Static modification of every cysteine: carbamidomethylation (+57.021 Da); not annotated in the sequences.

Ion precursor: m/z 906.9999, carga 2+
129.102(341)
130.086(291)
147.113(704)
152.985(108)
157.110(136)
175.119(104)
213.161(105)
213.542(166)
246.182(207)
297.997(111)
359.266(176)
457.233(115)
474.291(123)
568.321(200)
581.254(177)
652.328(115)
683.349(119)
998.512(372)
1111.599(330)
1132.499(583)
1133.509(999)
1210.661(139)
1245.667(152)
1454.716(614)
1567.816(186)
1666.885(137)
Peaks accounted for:
147.113 y1 +K
246.182 y2 +V
359.266 y3 +L
474.291 y4 +D
1245.667 y11
568.321 b5
683.349 b6 +D
998.512 b9 +MAI
1111.599 b10 +I
1210.661 b11 +V
1567.816 b14 +EDL
1666.885 b15 +V
129.102 y1-H2O
130.086 y1-NH3
213.161 IV internal
457.233 IVED internal
Rank 1: RKPADDMAIIVEDLVK, near certain, 99%
Modifications: none
Theoretical neutral mass: 1811.9815 Da
Precursor mass error: +2.1 ppm
Share of listed intensity explained: 54%
Backbone bonds with an ion: 9 of 15
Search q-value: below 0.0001
Precursor neutral mass: 1811.985 Da
Order not fixed by the main ion series: R1-D5, M7-I9

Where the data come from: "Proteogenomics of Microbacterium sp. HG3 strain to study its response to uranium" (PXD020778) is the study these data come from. Sample from Microbacterium sp. The sample: strain: HG3. Digestion of the proteins employed trypsin. The peptides were measured on Q Exactive HF.